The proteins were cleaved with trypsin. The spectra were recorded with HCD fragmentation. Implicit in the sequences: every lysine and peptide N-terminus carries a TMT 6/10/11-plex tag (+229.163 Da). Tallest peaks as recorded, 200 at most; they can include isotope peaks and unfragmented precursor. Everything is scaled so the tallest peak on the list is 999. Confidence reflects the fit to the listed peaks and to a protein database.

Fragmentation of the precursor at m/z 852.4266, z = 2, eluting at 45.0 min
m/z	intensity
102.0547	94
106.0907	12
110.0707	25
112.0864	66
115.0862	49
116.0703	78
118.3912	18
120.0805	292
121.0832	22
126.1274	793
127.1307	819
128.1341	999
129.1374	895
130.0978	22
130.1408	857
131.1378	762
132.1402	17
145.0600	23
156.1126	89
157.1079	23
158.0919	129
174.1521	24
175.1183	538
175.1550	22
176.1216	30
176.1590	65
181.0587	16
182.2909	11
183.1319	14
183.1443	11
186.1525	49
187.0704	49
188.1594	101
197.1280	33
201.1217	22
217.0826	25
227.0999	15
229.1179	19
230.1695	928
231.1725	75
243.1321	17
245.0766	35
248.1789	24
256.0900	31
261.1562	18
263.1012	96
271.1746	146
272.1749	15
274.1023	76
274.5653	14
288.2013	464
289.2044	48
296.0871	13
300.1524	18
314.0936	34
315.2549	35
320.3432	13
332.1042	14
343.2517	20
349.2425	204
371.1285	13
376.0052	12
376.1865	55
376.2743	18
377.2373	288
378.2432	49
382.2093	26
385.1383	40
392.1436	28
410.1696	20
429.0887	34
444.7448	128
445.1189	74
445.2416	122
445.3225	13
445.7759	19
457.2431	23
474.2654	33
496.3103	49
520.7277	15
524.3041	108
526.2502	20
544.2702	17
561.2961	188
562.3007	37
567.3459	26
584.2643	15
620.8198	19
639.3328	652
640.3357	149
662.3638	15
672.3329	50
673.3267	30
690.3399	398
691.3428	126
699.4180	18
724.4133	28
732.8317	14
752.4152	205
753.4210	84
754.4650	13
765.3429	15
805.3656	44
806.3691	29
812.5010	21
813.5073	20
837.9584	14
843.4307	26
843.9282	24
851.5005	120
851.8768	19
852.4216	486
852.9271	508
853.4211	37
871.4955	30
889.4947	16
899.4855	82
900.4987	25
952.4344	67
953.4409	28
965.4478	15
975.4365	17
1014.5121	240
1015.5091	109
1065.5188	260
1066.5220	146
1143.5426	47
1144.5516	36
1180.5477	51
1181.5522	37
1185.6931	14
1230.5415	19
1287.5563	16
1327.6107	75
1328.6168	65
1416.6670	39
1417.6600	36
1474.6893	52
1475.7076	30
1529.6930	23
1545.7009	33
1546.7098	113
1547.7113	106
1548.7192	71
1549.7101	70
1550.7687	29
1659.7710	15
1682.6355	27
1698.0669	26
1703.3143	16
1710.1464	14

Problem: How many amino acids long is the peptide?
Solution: Peptide length = 12 residues.

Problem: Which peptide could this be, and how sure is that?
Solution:
* FFDLFDESGELR	0.90

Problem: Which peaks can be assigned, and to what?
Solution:
| m/z | ion |
|---|---|
| 102.0547 | imm(E) |
| 112.0864 | imm(R-NH3) |
| 120.0805 | imm(F) |
| 121.0832 | imm(F) 13C |
| 126.1274 | reporter ion |
| 127.1307 | reporter ion |
| 128.1341 | reporter ion |
| 129.1374 | reporter ion |
| 130.1408 | reporter ion |
| 131.1378 | reporter ion |
| 132.1402 | reporter ion 13C |
| 145.0600 | int SG |
| 157.1079 | y1-H2O |
| 158.0919 | y1-NH3 |
| 175.1183 | y1 |
| 176.1216 | y1 13C |
| 187.0704 | int GE |
| 201.1217 | int DL-CO |
| 217.0826 | int ES |
| 229.1179 | int DL |
| 230.1695 | whole tag |
| 231.1725 | whole tag 13C |
| 243.1321 | int EL |
| 245.0766 | int DE |
| 256.0900 | int ESG-H2O |
| 263.1012 | int FD |
| 271.1746 | y2-NH3 |
| 272.1749 | y2-NH3 13C |
| 274.1023 | int ESG |
| 288.2013 | y2 |
| 289.2044 | y2 13C |
| 300.1524 | int GEL |
| 349.2425 | a1 |
| 376.1865 | int FDL |
| 377.2373 | b1 |
| 378.2432 | b1 13C |
| 392.1436 | int FDE |
| 457.2431 | y4-NH3 |
| 474.2654 | y4 |
| 496.3103 | a2 |
| 524.3041 | b2 |
| 544.2702 | y5-NH3 |
| 561.2961 | y5 |
| 562.3007 | y5 13C |
| 639.3328 | b3 |
| 640.3357 | b3 13C |
| 672.3329 | y6-H2O |
| 690.3399 | y6 |
| 691.3428 | y6 13C |
| 752.4152 | b4 |
| 753.4210 | b4 13C |
| 805.3656 | y7 |
| 806.3691 | y7 13C |
| 852.4216 | precursor++ |
| 852.9271 | precursor++ 13C |
| 853.4211 | precursor++ 13C2 |
| 899.4855 | b5 |
| 952.4344 | y8 |
| 953.4409 | y8 13C |
| 1014.5121 | b6 |
| 1015.5091 | b6 13C |
| 1065.5188 | y9 |
| 1066.5220 | y9 13C |
| 1143.5426 | b7 |
| 1144.5516 | b7 13C |
| 1180.5477 | y10 |
| 1181.5522 | y10 13C |
| 1327.6107 | y11 |
| 1328.6168 | y11 13C |